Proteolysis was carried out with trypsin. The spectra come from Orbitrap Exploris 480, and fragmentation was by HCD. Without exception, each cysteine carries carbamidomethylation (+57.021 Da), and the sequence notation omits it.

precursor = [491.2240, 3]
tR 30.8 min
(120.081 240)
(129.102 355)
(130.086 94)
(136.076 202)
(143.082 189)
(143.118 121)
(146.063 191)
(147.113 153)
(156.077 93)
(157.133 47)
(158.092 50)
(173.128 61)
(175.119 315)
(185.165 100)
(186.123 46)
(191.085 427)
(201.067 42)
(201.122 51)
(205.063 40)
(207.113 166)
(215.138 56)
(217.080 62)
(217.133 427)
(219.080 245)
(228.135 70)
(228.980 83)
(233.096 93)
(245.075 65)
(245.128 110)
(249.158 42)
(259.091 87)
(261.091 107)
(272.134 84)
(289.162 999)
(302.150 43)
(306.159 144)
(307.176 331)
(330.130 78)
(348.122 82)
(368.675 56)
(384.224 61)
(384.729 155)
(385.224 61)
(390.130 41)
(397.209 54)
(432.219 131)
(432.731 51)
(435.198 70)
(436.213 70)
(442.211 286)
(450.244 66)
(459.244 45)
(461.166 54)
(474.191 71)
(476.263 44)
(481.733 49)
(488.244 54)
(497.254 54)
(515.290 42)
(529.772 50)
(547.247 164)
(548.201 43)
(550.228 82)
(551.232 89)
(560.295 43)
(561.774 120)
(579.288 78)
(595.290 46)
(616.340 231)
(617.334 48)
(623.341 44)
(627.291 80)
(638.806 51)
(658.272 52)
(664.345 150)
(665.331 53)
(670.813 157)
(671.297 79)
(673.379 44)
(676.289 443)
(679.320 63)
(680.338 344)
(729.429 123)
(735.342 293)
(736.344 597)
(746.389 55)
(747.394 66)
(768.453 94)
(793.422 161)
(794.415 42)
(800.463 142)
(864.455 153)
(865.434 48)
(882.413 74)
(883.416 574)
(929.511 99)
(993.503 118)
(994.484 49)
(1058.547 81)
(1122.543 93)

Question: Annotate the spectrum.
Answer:
147.113	y1
450.244	y3
579.288	y4
680.338	y5
793.422	y6
397.209	y6^2
864.455	y7
432.731	y7^2
993.503	y8
497.254	y8^2
1122.543	y9
561.774	y9^2
627.291	y10^2
670.813	y11^2
219.080	b2
129.102	y1-18
130.086	y1-17
515.290	y4-64
616.340	y5-64
800.463	y7-64
488.244	y8-18^2
1058.547	y9-64
529.772	y9-64^2
201.067	b2-18
191.085	a2

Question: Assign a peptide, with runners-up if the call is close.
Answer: MSMEEAITEM[Oxidation]RK (firm, 99%)

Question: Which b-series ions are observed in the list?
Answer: b2.

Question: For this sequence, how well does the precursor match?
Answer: The expected m/z is 491.2245, making the error -1.0 ppm.

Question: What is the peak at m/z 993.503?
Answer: At m/z 993.503: y8, corresponding to the last 8 residues (EAITEMRK), charge 1+.